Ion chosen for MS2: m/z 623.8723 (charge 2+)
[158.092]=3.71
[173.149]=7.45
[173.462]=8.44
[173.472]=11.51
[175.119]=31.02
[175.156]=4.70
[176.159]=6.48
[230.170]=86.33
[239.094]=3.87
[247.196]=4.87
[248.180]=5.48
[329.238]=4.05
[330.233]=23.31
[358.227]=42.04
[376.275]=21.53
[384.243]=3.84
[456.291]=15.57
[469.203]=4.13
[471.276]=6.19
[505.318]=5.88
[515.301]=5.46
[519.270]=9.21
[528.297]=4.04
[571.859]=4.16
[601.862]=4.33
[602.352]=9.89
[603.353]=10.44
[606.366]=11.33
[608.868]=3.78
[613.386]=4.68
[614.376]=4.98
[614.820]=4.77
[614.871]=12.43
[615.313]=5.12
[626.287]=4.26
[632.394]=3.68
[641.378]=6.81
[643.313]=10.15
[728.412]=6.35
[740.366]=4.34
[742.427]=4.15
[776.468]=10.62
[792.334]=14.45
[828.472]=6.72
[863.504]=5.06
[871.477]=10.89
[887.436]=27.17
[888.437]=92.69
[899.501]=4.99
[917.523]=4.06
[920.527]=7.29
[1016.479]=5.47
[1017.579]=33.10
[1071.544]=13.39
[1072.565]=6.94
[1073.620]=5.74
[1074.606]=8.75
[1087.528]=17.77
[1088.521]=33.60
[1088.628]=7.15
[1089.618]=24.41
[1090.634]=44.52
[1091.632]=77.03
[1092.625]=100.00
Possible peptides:
#1 [TMT6plex]-PGSGLTEK[TMT6plex] (90%)
Formula: C49[13C]8H97N11[15N]2O17; Protein match: Uncharacterized protein (CTHT_0052510, G0SDP5); Taxon: Chaetomium thermophilum; Observed mass: 1245.730 Da; Residues whose order the peaks leave open: none
Marked peaks:
- y1, 376.275
- y2, 505.318
- y3, 606.366
- y5, 776.468
- y6, 863.504
- y7, 920.527
- b2, 384.243
- b3, 471.276
- b4, 528.297
- b5, 641.378
- b6, 742.427
- b7, 871.477
- a5, 613.386
- prec-H2O++, 614.871
- intact tag, 230.170

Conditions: The origin of the sample is Thermochaetoides thermophila. The sample: strain: CGMCC 3.17990; material: mycelium; medium: CCM medium; time: 3 days growth; temperature: 30, 50 and 55 °C mixed in one TMT set; fraction: 2. The digesting enzyme was trypsin. Instrument: Q Exactive Plus, HCD.